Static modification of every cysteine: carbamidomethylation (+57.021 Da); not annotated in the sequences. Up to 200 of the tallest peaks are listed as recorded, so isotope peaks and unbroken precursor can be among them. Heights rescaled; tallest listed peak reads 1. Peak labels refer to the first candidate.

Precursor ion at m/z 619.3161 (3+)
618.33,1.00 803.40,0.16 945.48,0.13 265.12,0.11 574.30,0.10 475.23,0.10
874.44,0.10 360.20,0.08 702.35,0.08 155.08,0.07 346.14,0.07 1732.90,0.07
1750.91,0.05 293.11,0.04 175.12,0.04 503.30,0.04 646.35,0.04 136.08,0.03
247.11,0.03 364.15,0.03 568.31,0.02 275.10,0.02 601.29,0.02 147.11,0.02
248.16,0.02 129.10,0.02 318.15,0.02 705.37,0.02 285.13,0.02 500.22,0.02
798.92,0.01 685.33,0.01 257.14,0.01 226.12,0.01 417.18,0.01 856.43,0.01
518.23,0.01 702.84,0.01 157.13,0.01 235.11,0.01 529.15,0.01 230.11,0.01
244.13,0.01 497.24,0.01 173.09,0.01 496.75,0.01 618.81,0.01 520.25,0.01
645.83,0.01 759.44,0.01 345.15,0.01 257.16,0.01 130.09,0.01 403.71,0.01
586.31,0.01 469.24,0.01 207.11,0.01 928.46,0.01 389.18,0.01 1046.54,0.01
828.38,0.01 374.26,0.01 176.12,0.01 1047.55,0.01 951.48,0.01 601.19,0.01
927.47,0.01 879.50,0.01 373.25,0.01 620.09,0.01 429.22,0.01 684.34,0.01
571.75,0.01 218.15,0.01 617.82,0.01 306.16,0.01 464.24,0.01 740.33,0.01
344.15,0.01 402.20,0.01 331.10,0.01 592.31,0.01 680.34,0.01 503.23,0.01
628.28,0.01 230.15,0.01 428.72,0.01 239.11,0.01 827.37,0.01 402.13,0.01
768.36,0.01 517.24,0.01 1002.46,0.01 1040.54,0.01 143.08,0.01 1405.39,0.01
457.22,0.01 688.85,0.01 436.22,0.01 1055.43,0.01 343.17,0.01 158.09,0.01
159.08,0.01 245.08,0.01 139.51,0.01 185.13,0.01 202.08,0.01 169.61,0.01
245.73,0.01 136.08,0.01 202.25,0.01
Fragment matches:
175.12 → y1
798.92 → y15++
601.29 → b5
158.09 → y1-NH3
343.17 → y3-H2O
344.15 → y3-NH3
176.12 → y1 isotope
Rank 1: QMDLLADDVVARAPADR, probability 60%; alternatively another sequence or form, probability 40%

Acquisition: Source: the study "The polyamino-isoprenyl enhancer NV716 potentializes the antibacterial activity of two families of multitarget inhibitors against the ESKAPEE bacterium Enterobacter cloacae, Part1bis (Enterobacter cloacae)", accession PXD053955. The sample originates from Enterobacter cloacae. Conditions of this sample: strain: ATCC 23355; material: cell lysate; extract: streptavidin enrichment of click-labelled proteins. Protease for the digest: trypsin. The experiment used Q Exactive Plus as its mass spectrometer. Processing: isotope clusters collapsed and converted to charge 1; other peaks left as measured.